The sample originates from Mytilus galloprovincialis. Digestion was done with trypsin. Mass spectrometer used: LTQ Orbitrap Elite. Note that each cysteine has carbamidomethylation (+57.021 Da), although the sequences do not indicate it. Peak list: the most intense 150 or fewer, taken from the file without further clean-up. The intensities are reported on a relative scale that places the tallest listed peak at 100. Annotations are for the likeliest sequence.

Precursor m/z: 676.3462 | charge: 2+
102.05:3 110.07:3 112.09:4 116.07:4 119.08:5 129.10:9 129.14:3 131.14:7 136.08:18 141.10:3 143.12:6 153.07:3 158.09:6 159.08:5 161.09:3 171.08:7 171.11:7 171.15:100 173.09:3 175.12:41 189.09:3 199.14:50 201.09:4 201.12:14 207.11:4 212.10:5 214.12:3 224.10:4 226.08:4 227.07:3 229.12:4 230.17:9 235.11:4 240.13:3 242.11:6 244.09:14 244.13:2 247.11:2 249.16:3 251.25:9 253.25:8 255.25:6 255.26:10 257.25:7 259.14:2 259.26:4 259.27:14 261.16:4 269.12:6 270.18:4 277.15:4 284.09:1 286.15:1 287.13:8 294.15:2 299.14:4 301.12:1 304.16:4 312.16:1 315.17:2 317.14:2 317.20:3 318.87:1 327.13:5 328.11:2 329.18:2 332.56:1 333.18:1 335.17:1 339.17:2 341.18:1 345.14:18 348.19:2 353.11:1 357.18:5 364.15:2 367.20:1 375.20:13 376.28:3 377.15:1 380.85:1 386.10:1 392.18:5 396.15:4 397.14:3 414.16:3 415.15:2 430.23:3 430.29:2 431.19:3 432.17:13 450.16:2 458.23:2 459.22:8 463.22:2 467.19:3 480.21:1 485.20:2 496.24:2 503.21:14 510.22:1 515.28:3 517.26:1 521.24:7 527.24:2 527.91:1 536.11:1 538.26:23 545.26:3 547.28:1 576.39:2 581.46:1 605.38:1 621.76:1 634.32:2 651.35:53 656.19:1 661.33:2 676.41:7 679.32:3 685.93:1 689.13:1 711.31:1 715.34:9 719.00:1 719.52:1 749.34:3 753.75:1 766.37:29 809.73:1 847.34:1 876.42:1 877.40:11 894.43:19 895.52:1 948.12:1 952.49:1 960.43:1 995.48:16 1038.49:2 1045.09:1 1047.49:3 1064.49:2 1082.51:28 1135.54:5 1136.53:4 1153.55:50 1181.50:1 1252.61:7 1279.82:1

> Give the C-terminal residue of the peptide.
Arginine, written R.

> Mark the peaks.
171.15  a2
651.35  y5
199.14  b2
1153.55  y10
175.12  y1
766.37  y6
1082.51  y9
538.26  y4
894.43  y7
345.14  TQD internal
136.08  Y immonium
995.48  y8
201.12  DI-CO internal
244.09  QD internal
432.17  STQD internal
375.20  y3
877.40  y7-NH3
287.13  y2-NH3
171.08  ST-H2O internal
171.11  VA internal
1252.61  y11
521.24  y4-NH3
158.09  y1-NH3
143.12  VA-CO internal
159.08  AS internal
327.13  TQD-H2O internal
1135.54  y10-H2O
392.18  DIY internal
357.18  QDI internal
277.15  IY internal
201.09  AE internal
304.16  y2
270.18  b3
207.11  YA-CO internal
235.11  YA internal
229.12  DI internal
299.14  STQ-H2O internal
112.09  R-NH3 immonium
249.16  IY-CO internal
161.09  ST-CO internal
189.09  ST internal
173.09  AE-CO internal
102.05  E immonium
749.34  y6-NH3
348.19  IYA internal
458.23  TQDI internal
364.15  YAE internal
463.22  DIYA internal
317.14  STQ internal
634.32  y5-NH3
876.42  y7-H2O
286.15  y2-H2O

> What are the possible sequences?
VVASTQDIYAER
Est. probability: 0.99

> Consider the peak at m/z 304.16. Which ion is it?
That's y2 at m/z 304.16, in other words the last 2 residues (ER), charge 1+.

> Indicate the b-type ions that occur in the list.
b2 and b3.